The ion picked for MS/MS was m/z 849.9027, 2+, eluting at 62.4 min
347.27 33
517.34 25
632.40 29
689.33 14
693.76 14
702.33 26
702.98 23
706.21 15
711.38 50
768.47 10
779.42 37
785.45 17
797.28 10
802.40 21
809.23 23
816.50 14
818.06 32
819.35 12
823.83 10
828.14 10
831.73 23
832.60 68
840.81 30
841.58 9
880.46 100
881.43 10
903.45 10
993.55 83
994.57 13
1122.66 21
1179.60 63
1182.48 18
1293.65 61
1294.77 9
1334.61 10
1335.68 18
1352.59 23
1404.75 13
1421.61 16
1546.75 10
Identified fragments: 347.27 y_3 +SLK; 517.34 y_5 +GI; 632.40 y_6 +D; 779.42 y_7 +M(ox); 880.46 y_8 +T; 993.55 y_9 +L; 1122.66 y_10 +E; 1179.60 y_11 +G; 1293.65 y_12 +N; 711.38 y_13^2 +Q; 768.47 y_14^2 +N; 706.21 b_6; 819.35 b_7 +L; 1182.48 b_10 +TM(ox)D; 1352.59 b_12 +GI; 1404.75 y_13-NH3; 702.33 y_13-H2O^2; 689.33 b_6-NH3; 802.40 b_7-NH3; 903.45 b_8-NH3; 1334.61 b_12-H2O; 1421.61 y_13 or b_13-H2O; 840.81 p-H2O^2; 881.43 y_8 iso1; 994.57 y_9 iso1; 1294.77 y_12 iso1
Match: YNQNGELTM(ox)DGISLK
How sure: very high
Formula: C71H115N19O27S
Precursor error: -1.3 ppm
Bond coverage: 11 of 14
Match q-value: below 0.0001
Protein: Diaminopimelate decarboxylase (lysA, A0A0H3KCP4)
Position in protein: 5-19
Precursor neutral mass: 1697.791 Da

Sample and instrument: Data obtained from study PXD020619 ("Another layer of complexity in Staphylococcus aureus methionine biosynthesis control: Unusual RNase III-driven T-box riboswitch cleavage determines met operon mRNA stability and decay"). The biological source of the sample is Staphylococcus aureus subsp. aureus str. Newman. Sample details: strain: Newman; material: cells; medium: chemically defined medium without methionine; treatment: methionine addition after methionine deprivation; dose: 10 mM methionine; time: 60 min after methionine addition; method: Orbitrap Elite, label-free. Cleaved with trypsin. Peptides were fragmented with CID. Fragment m/z values are accurate only to about 0.5.